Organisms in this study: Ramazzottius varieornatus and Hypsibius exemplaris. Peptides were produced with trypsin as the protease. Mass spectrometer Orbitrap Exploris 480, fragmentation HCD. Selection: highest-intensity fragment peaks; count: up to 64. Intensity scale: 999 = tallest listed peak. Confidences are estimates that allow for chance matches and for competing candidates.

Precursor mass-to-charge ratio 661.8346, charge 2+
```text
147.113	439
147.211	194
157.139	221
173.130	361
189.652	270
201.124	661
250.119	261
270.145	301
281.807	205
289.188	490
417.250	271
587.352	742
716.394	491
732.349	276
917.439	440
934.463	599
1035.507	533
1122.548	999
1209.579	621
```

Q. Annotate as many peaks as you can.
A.
147.113 y1
173.130 a2
201.124 b2
270.145 b3-H2O
289.188 y3
417.250 y4
587.352 y6
716.394 y7
917.439 y8-NH3
934.463 y8
1035.507 y9
1122.548 y10
1209.579 y11

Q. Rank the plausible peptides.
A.
#1 LSSTW[Dioxidation]EGIQAAK	90%

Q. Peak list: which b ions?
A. b2.

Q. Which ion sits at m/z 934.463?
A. The peak at m/z 934.463 is y8: the last 8 residues (WEGIQAAK), charge 1+.

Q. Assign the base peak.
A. The peak at m/z 1122.548 belongs to y10, i.e. the last 10 residues (STWEGIQAAK), charge 1+.